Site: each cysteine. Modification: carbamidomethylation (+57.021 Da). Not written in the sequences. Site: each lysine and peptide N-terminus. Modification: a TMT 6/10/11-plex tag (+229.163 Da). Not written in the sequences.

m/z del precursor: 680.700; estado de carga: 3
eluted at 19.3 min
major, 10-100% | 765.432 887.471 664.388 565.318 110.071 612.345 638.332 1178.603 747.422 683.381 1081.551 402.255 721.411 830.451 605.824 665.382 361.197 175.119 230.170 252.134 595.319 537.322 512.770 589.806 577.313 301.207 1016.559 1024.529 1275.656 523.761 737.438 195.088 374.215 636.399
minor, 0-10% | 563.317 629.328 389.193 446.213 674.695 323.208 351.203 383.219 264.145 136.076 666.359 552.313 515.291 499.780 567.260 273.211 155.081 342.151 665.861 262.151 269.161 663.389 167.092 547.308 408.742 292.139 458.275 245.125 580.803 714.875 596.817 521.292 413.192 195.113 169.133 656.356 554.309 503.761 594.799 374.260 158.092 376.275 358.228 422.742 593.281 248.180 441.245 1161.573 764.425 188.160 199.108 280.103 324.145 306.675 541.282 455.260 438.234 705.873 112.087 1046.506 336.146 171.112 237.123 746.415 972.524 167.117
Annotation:
- y1 +R, 175.119
- y2 +S, 262.151
- y4 +PV, 458.275
- y5 +G, 515.291
- y6 +P, 612.345
- y6(2+), 306.675
- y7 +A, 683.381
- y8 +F, 830.451
- y9 +G, 887.471
- y10 +H, 1024.529
- y10(2+), 512.770
- y11 +G, 1081.551
- y11(2+), 541.282
- y12 +P, 1178.603
- y12(2+), 589.806
- y13 +P, 1275.656
- y13(2+), 638.332
- b1 +A, 301.207
- b2 +T, 402.255
- b3 +Y, 565.318
- b4 +V, 664.388
- b5 +T, 765.432
- b8 +PPG, 1016.559
- b9(2+) +H, 577.313
- b10(2+) +G, 605.824
- b12(2+) +FA, 714.875
- y1-NH3, 158.092
- y2-NH3, 245.125
- y4-NH3, 441.245
- y6-NH3, 595.319
- y7-NH3, 666.359
- y10-H2O(2+), 503.761
- y12-NH3, 1161.573
- y12-H2O(2+), 580.803
- y13-H2O(2+), 629.328
- b3-H2O, 547.308
- b5-H2O, 747.422
- b10-H2O(2+), 596.817
- b12-H2O(2+), 705.873
- a1, 273.211
- a2, 374.260
- a3, 537.322
- a5, 737.438
- precursor-H2O(3+), 674.695
- int(PG), 155.081
- int(GH-CO), 167.092
- int(PP-CO), 167.117
- int(TP-CO), 171.112
- int(GH), 195.088
- int(PP), 195.113
- int(TP), 199.108
- int(PPG), 252.134
- int(PGH), 292.139
- int(PGPV), 351.203
- int(PPGH), 389.193
- int(HGFA), 413.192
- int(PGPVS), 438.234
- int(PPGHG), 446.213
- int(PPGHGF), 593.281
- imm(H), 110.071
- imm(R-NH3), 112.087
- imm(Y), 136.076
- whole tag, 230.170
Candidate: ATYVTPPGHGFAPGPVSR (confident, 99%)
Elemental formula: C91[13C]4H143N24[15N]O25
Calculated mass: 2039.0791 Da
Intensity explained: 83%
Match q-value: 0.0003
Taxon: Gallus gallus
Observed mass: 2039.078 Da
Stretches of unproven order: P15-V16

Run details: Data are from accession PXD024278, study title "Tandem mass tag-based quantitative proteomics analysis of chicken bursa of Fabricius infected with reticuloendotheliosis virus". The sample comes from Gallus gallus. Conditions of this sample: strain: specific-pathogen-free chicken; material: bursa of Fabricius; fraction: 5. Peptides were generated by digestion with trypsin. Which instrument and fragmentation? Q Exactive Plus and HCD.